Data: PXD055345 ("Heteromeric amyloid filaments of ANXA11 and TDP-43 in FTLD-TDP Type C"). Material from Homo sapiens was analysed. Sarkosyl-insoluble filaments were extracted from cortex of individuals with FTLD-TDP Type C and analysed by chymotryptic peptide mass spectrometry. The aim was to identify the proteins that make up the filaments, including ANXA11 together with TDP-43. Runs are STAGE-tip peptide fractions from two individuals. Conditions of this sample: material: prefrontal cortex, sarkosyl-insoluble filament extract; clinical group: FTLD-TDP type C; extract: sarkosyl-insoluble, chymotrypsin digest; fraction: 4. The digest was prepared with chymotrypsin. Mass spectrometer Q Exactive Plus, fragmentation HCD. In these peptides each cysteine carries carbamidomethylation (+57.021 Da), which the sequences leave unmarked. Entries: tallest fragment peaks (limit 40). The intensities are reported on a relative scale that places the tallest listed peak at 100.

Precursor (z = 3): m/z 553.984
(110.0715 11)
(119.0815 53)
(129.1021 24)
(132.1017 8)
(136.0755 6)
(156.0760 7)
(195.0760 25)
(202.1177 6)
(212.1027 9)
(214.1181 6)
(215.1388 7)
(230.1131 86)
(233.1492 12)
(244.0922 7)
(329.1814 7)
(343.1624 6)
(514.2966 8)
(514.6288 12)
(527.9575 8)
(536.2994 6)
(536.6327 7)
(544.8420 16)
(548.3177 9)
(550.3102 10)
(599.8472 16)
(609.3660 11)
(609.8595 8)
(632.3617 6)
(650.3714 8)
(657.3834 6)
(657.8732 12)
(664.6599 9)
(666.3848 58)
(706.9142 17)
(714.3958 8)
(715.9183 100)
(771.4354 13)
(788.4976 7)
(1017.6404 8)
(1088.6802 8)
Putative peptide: TQVNEATKARISKTL (confidence 0.99)
Mods: none
From protein: U4/U6 small nuclear ribonucleoprotein Prp31 (PRPF31, Q8WWY3)
Position in protein: 410-424
Protein's organism: Homo sapiens
Cleavage: one end was not made by the enzyme
Order taken from the database: T1-Q2, T7-K8, A9-K13
Annotated peaks:
ion	m/z
y1	132.1017
a2	202.1177
b2-H2O	212.1027
internal-VN	214.1181
y2-H2O	215.1388
b2	230.1131
y2	233.1492
internal-NE	244.0922
b3	329.1814
internal-VNE	343.1624
y10++	544.8420
y11++	609.3660
y12-H2O++	657.3834
y12-NH3++	657.8732
y12++	666.3848
y13-H2O++	706.9142
b13++	714.3958
y13++	715.9183
y14-NH3++	771.4354
y7	788.4976
y9	1017.6404
y10	1088.6802